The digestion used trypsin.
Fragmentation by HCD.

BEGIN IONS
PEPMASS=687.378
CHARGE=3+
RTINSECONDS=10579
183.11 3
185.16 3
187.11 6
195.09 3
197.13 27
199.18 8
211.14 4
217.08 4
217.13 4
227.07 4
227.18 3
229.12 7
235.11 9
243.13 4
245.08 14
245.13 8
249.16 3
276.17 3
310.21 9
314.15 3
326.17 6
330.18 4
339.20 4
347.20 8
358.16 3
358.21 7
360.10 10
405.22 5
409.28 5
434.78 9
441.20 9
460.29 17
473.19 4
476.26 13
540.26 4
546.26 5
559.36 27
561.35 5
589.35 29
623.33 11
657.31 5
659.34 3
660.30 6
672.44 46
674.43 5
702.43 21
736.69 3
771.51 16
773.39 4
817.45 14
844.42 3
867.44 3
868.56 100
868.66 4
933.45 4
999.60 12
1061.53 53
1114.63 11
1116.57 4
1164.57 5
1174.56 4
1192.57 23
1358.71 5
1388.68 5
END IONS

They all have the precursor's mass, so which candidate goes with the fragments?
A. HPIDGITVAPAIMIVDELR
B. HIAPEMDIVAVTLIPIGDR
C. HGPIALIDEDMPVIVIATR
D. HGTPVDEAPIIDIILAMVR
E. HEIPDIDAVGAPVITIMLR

HGPIALIDEDMPVIVIATR (C). Matches (b and y ions) = 0 for A, 0 for B, 20 for C, 6 for D and 0 for E.

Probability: 0.99
Assigned peaks:
868.56: y8
1061.53: b10
672.44: y6
589.35: b6
197.13: internal PV
559.36: y5
1192.57: b11
702.43: b7
460.29: y4
771.51: y7
245.08: internal DE
817.45: b8
476.26: b5
999.60: y9
1114.63: y10
360.10: internal DED
434.78: y8++
310.21: internal PVI
199.18: internal LI-CO
347.20: y3
229.12: internal ID
1388.68: b13
674.43: a7
409.28: internal PVIV
405.22: b4
561.35: a6
1164.57: a11
1358.71: y12
211.14: internal PI
217.08: internal DE-CO
227.07: internal DE-H2O
473.19: internal IDED
339.20: internal GPIA
1174.56: b11-H2O
195.09: b2
276.17: y2
227.18: internal LI